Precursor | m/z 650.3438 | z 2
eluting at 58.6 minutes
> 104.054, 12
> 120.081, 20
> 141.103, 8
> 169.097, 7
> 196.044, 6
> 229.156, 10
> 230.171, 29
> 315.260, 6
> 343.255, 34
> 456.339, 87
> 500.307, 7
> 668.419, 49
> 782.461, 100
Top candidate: (+229.16)-LIPDNPAEMA
Assignment confidence: 0.65
Neutral mass: 1298.673 Da
Peak labels:
782.461  b5
456.339  b2
668.419  b4
343.255  b1
230.171  cleaved tag
104.054  Imm-M
141.103  int. PA-28
169.097  int. PA
315.260  a1

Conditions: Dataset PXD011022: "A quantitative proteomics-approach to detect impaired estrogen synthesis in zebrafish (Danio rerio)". The analysed material came from Danio rerio. Conditions of this sample: material: liver; time: 21 days exposure. Protein digestion was performed with trypsin. Source instrument: Q Exactive.